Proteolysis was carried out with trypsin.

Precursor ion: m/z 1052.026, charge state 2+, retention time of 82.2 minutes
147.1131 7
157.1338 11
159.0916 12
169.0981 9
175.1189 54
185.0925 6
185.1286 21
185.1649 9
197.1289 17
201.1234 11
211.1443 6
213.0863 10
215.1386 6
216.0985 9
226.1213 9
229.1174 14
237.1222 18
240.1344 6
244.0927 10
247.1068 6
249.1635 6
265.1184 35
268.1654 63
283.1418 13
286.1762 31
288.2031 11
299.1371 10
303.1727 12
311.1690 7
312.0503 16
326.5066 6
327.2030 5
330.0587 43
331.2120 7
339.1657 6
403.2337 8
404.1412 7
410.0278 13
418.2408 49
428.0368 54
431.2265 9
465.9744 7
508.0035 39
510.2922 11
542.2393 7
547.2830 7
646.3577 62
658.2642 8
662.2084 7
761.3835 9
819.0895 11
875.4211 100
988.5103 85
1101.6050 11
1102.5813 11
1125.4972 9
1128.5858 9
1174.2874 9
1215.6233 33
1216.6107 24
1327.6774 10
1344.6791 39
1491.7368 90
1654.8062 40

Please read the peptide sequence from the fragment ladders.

The precursor ion (m/z 1052.026, charge 2+) has a neutral mass of 2102.037 Da.

The y ladder begins at 19.018 (water plus a proton) and is read from the C-terminus:
y1 175.1189: +156.1011 = R
y? 331.2120: +156.0931 = perhaps R, or G + V (order unknown)
y? 418.2408: +87.0288 = S
y? 547.2830: +129.0422 = E
y? 646.3577: +99.0747 = V
y? 761.3835: +115.0258 = D
y? 875.4211: +114.0376 = N
y? 988.5103: +113.0892 = L/I
y? 1101.6050: +113.0947 = L/I
y? 1344.6791: +243.0741 = perhaps D + Q, or E + N (order unknown)
y? 1491.7368: +147.0577 = F
y? 1654.8062: +163.0694 = Y
The last y ion falls 448.24 short of MH+, which corresponds to a gap, not read here

We read the b series from the N-terminus, starting from a proton (1.007):
b2 185.1286: +184.1213 = perhaps A + L/I (order unknown)
b3 286.1762: +101.0476 = T

Joining the ladders at b 286.1762 and y 1654.8062: 163.07 = Y

Result: <184.1213>TYYF<243.0741>LLNDVES<156.0931>R, incomplete where a mass is shown. Each L may be isoleucine.

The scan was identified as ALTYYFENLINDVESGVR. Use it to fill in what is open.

184.1213 = AL (calculated 184.121)
243.0741 = EN (calculated 243.086)
156.0931 = GV (calculated 156.090)
Total: 2102.032 Da calculated, 2102.037 Da from the precursor.

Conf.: confident, 99%
Peak assignments: y1 (175.12), y3 (331.21), y4 (418.24), y5 (547.28), y6 (646.36), y7 (761.38), y8 (875.42), y9 (988.51), y10 (1101.61), y11 (1215.62), y12 (1344.68), y13 (1491.74), y14 (1654.81), b2 (185.13), b3 (286.18), b3-H2O (268.17), b4-H2O (431.23), a2 (157.13), internal LT-H2O (197.13), internal VE-CO (201.12), internal LT (215.14), internal EN-CO (216.10), internal VE (229.12), internal TY-CO (237.12), internal EN (244.09), internal TY-H2O (247.11), internal TY (265.12)